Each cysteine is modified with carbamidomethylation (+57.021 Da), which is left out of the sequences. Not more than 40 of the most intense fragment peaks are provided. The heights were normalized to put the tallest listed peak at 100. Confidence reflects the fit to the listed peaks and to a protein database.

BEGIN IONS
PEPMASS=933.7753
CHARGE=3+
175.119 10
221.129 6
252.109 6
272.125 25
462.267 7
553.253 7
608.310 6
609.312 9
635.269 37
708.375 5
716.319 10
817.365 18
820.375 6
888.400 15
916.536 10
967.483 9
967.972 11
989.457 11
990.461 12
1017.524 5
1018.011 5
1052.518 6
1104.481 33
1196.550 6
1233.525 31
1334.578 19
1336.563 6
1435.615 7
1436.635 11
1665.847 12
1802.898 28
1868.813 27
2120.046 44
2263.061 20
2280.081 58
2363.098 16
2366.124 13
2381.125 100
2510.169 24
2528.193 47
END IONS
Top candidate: GDVFTCSVMHEALHNHYT[-18.0106]QKSISR
Match probability: 25%
Also possible: GDVFTCSVMHE[-18.0106]ALHNHYTQKSISR, 10%
The fragments leave the site open.
Explained peaks (top candidate):
y1 175.119
int(HN) 252.109
b3 272.125
y4 462.267
y10^2 608.310
y16^2 967.483
y14 1665.847
y15 1802.898
y18 2120.046
y19-NH3 2263.061
y19 2280.081
y20-H2O 2363.098
y20 2381.125
y21-H2O 2510.169
y21 2528.193

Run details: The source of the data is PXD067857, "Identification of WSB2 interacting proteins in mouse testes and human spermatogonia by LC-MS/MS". The study covers Homo sapiens and Mus musculus. The sample: material: spermatogonia cell line lysate; treatment: anti-WSB2 pull-down. Proteins were proteolysed with trypsin. Instrument for these spectra: Orbitrap Fusion Lumos. Processing: isotope clusters collapsed and converted to charge 1; other peaks left as measured.